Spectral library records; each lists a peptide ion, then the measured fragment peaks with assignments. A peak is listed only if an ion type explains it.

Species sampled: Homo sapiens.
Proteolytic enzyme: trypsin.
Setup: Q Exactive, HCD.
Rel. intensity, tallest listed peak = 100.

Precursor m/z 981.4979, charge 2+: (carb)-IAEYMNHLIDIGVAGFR
157.096	21	b1
175.117	18	y1
201.086	32	AE internal
201.122	20	ID-CO internal
228.133	41	b2
229.117	14	ID internal
357.174	56	b3
364.146	14	AEY internal
450.245	18	y4
520.239	20	b4
599.339	23	y11²⁺
606.335	47	y6
713.372	37	y13-NH3²⁺
719.414	100	y7
803.410	19	y14²⁺
834.448	76	y8
867.937	17	y15²⁺
903.452	18	y16²⁺
947.528	94	y9
972.983	24	precursor-NH3²⁺
1060.603	94	y10
1197.651	51	y11
1243.573	20	b10
1311.710	50	y12
1442.736	25	y13
1605.811	15	y14
Chance of being right: 85%

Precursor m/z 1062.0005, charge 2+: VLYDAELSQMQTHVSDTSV
185.164	89	a2
187.070	19	DA internal
201.086	26	AE internal
213.159	76	b2
237.134	16	HV internal
251.102	38	YD-CO internal
279.097	57	YD internal
316.113	45	DAE internal
350.134	55	YDA internal
392.181	50	LYD internal
429.198	26	DAEL internal
463.218	20	LYDA internal
479.175	36	YDAE internal
491.251	23	b4
498.212	15	MQTH internal
562.284	18	b5
691.328	31	b6
744.349	66	y7
845.393	44	y8
973.456	27	y9
1104.488	36	y10
1215.521	28	y11-NH3
1232.555	29	y11
1319.583	100	y12
1432.664	60	y13
1544.674	21	y14-NH3
1561.702	37	y14
1632.757	33	y15
1747.775	19	y16
1910.853	22	y17
Chance of being right: 99%

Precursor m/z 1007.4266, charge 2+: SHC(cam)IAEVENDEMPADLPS
169.097	9	PA internal
203.102	100	y2
211.143	6	LP internal
225.098	13	b2
284.123	100	PAD internal
316.186	7	y3
359.119	6	END internal
385.127	23	b3
397.207	33	PADL internal
498.210	18	b4
569.247	24	b5
599.303	16	y6
698.290	36	b6
769.365	7	a7
797.357	44	b7
926.397	20	b8
1040.449	5	b9
1155.465	18	b10
1266.504	6	b11-H2O
1284.511	48	b11
1398.529	12	b12-NH3
1415.554	54	b12
1698.676	19	b15
1811.756	13	b16
Chance of being right: 99%